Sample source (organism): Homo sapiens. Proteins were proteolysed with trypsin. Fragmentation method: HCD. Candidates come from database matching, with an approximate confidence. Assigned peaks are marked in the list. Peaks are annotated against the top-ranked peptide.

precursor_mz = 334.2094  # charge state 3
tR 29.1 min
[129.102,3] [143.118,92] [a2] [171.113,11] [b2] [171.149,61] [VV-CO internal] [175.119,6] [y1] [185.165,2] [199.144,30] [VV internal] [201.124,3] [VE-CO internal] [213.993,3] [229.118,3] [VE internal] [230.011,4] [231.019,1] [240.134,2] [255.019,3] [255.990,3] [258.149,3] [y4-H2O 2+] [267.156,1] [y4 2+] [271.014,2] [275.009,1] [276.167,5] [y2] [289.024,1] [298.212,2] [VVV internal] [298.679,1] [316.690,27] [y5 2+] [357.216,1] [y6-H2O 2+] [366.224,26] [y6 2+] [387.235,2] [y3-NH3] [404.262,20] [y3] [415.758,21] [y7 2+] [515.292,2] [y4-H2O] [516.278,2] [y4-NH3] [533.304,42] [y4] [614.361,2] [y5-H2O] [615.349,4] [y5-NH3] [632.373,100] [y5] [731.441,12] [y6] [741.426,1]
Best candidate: GIVVVEKTR
Est. probability: 0.99
Other possibilities: n/a
PTMs: none
Calculated mass: 999.6077 Da
Error: -1.3 ppm
Intensity explained: 95%
Backbone bonds with an ion: 7 of 8
Species: Homo sapiens
Observed mass: 999.606 Da
Order taken from the database: G1-I2